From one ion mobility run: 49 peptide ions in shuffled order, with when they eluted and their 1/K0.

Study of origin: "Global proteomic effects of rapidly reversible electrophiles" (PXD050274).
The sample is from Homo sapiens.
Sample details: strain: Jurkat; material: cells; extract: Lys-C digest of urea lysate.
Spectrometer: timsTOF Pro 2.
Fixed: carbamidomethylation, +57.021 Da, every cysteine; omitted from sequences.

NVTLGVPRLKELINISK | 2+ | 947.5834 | 37.2 min | 1.237
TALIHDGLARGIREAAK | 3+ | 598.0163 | 24.7 min | 0.888
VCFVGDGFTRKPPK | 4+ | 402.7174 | 25.2 min | 0.735
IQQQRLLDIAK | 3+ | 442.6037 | 27.2 min | 0.755
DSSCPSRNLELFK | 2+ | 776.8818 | 29.7 min | 1.035
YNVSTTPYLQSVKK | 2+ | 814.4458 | 27.1 min | 1.062
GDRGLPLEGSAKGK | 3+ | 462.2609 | 18.6 min | 0.801
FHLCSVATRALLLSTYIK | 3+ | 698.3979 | 41.1 min | 0.987
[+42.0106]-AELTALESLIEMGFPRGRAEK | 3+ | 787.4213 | 54.9 min | 0.966
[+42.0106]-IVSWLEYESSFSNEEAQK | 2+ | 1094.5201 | 55.6 min | 1.248
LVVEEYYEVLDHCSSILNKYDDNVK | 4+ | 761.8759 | 41.0 min | 0.994
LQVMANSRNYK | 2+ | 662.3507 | 20.2 min | 0.995
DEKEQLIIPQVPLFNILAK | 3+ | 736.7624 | 51.9 min | 0.890
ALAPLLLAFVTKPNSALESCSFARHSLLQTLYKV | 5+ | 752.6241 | 50.2 min | 0.987
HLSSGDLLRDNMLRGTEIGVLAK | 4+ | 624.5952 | 35.9 min | 0.923
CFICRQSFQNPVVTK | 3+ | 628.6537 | 29.1 min | 0.849
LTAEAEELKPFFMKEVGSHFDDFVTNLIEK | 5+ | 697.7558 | 49.0 min | 0.936
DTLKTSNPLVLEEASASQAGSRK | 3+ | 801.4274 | 28.9 min | 1.086
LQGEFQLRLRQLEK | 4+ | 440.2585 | 30.5 min | 0.717
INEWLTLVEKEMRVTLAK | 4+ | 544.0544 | 47.0 min | 0.814
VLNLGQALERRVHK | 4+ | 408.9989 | 26.9 min | 0.729
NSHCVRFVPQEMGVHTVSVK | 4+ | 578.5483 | 26.4 min | 0.889
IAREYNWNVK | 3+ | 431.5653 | 24.0 min | 0.732
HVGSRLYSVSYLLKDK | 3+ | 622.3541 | 28.8 min | 0.918
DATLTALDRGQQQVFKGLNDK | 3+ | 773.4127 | 33.3 min | 1.024
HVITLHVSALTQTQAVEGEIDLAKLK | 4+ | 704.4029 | 37.2 min | 1.000
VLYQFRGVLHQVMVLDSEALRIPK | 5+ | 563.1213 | 44.8 min | 0.903
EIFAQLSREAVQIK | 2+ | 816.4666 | 35.2 min | 1.129
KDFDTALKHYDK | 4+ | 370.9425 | 20.2 min | 0.718
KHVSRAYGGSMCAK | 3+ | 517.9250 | 12.2 min | 0.754
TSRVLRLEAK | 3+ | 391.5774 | 18.4 min | 0.718
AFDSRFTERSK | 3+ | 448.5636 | 19.6 min | 0.737
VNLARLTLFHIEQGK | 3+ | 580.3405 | 35.7 min | 0.876
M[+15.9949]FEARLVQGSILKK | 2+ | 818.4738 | 28.0 min | 1.116
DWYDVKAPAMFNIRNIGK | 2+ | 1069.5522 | 39.7 min | 1.201
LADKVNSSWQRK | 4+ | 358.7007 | 18.2 min | 0.716
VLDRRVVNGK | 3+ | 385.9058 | 15.1 min | 0.738
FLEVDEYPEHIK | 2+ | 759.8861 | 30.4 min | 1.040
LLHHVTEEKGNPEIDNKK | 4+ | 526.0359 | 15.5 min | 0.824
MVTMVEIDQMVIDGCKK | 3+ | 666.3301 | 40.3 min | 0.914
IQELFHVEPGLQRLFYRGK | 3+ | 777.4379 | 38.0 min | 0.956
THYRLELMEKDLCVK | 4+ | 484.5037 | 29.0 min | 0.824
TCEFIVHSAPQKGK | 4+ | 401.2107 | 20.0 min | 0.768
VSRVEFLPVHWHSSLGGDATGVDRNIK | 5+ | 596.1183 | 31.6 min | 0.914
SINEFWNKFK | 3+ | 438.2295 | 34.5 min | 0.739
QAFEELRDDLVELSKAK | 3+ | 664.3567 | 40.1 min | 0.903
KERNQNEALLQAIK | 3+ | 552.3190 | 25.0 min | 0.841
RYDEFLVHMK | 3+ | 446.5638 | 28.5 min | 0.769
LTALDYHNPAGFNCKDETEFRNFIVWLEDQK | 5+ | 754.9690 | 47.0 min | 0.982